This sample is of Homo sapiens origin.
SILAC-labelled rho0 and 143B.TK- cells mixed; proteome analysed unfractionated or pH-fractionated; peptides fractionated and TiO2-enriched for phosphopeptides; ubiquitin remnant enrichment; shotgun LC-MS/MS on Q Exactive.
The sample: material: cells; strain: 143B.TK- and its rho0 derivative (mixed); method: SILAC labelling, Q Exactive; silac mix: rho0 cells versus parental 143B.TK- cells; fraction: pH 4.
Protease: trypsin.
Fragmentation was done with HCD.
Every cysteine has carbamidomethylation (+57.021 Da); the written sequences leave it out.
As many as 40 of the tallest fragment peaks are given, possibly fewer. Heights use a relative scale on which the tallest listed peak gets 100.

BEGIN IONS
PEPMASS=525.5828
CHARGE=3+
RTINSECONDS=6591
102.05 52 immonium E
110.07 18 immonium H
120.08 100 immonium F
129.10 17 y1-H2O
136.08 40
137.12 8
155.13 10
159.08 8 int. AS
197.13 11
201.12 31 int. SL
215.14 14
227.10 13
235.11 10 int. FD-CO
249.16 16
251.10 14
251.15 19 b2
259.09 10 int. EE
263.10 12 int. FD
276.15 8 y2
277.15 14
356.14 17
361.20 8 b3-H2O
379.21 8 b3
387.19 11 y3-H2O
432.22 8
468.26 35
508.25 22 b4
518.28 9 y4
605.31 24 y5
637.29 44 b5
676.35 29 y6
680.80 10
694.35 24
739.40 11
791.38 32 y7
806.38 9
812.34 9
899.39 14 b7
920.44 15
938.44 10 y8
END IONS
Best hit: HLQEEFDASLEEK (99%)
Mods: none
Cleavages seen: 9 of 12
Species: Homo sapiens
Measured neutral mass: 1573.727 Da
Order taken from the database: H1-L2, L10-E11, E12-K13